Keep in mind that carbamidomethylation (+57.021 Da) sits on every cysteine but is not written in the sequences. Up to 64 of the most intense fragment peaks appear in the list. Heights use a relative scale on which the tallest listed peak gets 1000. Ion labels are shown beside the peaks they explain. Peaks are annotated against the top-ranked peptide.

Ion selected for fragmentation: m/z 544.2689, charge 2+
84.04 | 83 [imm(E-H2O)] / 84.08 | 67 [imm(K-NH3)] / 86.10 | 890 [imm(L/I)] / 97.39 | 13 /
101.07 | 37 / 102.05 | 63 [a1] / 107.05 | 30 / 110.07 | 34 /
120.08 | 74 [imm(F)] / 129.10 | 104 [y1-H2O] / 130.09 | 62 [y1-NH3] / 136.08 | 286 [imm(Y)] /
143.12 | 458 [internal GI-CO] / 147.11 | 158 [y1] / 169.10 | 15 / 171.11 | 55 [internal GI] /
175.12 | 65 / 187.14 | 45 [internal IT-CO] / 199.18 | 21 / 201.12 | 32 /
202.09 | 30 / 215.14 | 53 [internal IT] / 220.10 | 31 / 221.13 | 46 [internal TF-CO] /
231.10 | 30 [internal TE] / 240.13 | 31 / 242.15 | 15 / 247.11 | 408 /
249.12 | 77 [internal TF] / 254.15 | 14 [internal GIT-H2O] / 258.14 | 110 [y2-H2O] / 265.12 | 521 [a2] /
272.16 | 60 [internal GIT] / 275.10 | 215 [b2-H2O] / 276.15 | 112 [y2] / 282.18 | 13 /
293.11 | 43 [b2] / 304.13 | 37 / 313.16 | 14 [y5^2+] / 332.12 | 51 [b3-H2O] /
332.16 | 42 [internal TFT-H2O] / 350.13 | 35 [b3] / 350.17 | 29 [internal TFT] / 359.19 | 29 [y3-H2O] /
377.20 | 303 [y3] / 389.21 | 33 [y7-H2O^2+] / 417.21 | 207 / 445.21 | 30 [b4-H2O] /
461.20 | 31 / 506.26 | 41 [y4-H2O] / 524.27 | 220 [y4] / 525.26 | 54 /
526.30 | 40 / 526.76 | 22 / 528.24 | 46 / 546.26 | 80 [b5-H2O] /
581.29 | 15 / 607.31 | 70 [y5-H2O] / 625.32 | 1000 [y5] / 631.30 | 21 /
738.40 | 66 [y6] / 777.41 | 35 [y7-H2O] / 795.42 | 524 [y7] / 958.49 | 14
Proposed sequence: EYGITFTEK 0.99
Modifications: none
Mass error: -0.1 ppm
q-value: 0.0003
Precursor neutral mass: 1086.523 Da

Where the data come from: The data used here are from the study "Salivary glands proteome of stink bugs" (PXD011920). The protein sample was treated with trypsin for digestion. Source instrument: Q Exactive Plus.